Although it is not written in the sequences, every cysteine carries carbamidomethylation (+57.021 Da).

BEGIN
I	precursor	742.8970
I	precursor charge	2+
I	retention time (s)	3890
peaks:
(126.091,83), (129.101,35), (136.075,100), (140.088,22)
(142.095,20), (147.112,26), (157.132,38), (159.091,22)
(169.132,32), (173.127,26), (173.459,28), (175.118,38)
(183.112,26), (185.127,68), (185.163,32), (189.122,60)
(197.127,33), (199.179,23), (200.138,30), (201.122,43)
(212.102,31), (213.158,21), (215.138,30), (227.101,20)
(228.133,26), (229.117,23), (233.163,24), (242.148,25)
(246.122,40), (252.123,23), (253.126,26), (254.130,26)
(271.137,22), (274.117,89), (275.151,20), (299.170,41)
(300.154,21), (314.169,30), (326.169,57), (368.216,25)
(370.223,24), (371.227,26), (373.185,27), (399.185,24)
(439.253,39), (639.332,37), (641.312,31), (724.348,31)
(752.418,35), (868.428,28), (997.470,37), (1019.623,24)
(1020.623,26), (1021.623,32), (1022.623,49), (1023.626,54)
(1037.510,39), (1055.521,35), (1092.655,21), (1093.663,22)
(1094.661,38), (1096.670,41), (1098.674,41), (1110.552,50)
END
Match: LAEPVELSDTIQVA, probability 90%
Modifications: none; Chemical formula: C65H109N15O24; Precursor error: +1.7 ppm; Intensity explained: 18%; Bond coverage: 6 of 13; Precursor neutral mass: 1483.779 Da; Cleavage: one end was not made by the enzyme
Fragment assignments:
a2	157.132
b2	185.127
y2	189.122
y3-H2O	299.170
y3-NH3	300.154
b3	314.169
b6	639.332
b7	752.418
b10-H2O	1037.510
b10	1055.521

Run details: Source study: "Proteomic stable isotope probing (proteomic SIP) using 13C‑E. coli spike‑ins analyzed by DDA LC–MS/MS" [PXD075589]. Recorded for this sample: organism: mouse gut microbiome with Escherichia coli spike-in; material: feces peptides spiked with E. coli peptides; treatment: 13C-labeled E. coli peptide spike-in; dose: 50 atom% 13C. Cleaved with trypsin. How were the spectra acquired? On Orbitrap Fusion, using HCD.